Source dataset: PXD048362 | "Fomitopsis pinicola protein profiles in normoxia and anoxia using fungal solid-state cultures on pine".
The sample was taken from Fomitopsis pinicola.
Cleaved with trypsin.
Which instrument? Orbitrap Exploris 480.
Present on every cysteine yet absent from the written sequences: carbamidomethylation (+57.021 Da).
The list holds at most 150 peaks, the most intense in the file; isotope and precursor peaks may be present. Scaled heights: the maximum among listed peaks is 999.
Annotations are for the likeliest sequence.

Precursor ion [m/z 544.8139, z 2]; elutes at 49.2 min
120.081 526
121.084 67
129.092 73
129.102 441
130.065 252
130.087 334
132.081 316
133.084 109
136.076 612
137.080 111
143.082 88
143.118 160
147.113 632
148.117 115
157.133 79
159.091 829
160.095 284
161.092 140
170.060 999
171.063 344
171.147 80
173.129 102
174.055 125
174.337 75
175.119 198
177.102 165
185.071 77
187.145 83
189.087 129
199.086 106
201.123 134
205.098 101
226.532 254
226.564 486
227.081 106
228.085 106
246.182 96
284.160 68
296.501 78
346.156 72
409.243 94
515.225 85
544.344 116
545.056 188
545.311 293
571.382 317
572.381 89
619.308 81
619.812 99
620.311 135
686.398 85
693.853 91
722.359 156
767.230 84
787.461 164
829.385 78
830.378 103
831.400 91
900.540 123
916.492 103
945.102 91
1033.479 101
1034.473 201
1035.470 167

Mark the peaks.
{"147.11": "y1", "129.10": "y1-H2O", "130.09": "y1-NH3", "571.38": "y5", "787.46": "y7", "161.09": "a2", "189.09": "b2", "900.54": "y8", "148.12": "y1 M+1", "572.38": "y5 M+1", "284.16": "b3-H2O"}

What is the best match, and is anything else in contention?
1) STLTDPTLLK (confidence 0.99)

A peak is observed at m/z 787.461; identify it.
Ion: y7. m/z: 787.461. Corresponds to the last 7 residues (TDPTLLK), charge 1+.

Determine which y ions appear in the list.
y1, y5, y7 and y8.

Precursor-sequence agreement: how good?
The calculated m/z is 544.8135, so the error is +0.7 ppm.